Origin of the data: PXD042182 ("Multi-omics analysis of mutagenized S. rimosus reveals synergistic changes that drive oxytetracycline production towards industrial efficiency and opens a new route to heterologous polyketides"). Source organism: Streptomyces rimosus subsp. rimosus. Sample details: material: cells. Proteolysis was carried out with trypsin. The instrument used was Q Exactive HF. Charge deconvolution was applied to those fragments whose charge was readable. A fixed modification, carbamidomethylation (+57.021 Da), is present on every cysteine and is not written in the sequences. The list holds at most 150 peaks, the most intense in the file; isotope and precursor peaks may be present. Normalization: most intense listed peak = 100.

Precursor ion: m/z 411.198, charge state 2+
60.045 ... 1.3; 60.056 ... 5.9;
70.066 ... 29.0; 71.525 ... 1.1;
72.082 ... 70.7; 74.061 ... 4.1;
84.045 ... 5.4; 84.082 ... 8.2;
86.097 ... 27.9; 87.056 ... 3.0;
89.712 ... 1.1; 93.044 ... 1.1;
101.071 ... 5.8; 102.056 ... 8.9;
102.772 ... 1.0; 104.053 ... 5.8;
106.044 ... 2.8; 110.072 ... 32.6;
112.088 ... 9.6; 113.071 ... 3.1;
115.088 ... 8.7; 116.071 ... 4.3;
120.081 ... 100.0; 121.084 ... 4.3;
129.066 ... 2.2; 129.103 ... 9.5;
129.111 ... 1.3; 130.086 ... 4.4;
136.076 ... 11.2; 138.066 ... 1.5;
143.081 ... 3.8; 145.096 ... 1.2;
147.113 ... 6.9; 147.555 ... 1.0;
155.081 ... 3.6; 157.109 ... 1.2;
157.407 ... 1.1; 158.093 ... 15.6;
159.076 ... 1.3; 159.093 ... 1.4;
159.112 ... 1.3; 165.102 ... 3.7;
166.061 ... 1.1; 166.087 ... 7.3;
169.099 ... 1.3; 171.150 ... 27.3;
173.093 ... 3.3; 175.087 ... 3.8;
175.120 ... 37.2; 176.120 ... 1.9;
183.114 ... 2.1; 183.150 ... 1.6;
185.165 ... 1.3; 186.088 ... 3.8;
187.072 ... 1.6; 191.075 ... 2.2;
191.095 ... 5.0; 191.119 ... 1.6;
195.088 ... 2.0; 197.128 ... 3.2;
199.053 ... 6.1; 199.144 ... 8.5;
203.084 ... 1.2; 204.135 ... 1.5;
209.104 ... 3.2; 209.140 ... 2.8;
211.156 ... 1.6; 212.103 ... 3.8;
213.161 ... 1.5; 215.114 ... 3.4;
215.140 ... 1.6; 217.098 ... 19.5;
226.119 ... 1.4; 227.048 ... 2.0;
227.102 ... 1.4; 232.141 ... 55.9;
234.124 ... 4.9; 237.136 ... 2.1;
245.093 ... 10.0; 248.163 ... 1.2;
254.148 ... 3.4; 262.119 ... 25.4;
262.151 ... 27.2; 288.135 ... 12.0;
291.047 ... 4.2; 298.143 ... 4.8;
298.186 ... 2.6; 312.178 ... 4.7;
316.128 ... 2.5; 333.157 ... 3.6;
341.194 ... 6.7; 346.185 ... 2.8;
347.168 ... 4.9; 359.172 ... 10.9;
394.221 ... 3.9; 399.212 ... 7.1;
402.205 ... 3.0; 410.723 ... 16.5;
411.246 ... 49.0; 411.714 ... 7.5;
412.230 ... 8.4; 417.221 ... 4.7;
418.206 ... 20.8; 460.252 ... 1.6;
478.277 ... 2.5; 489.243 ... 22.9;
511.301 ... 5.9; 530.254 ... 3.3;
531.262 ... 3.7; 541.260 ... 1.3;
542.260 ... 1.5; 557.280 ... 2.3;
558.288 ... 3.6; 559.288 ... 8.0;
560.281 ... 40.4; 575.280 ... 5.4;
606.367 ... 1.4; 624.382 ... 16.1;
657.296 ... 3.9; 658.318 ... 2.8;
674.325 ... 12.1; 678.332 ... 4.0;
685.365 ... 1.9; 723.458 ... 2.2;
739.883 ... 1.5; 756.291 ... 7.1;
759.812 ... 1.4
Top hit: FNAAADGR, probability 0.99
Modifications: none | Formula: C34H52N12O12 | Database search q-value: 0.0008 | Species: Streptomyces rimosus | Residues whose order the peaks leave open: none
Ion assignments:
175.120 → y1
232.141 → y2
347.168 → y3
418.206 → y4
489.243 → y5
560.281 → y6
674.325 → y7
262.119 → b2
333.157 → b3
157.109 → y1-H2O
158.093 → y1-NH3
215.114 → y2-NH3
657.296 → y7-NH3
245.093 → b2-NH3
316.128 → b3-NH3
234.124 → a2
87.056 → imm N
112.088 → imm R-NH3
120.081 → imm F
121.084 → imm F iso1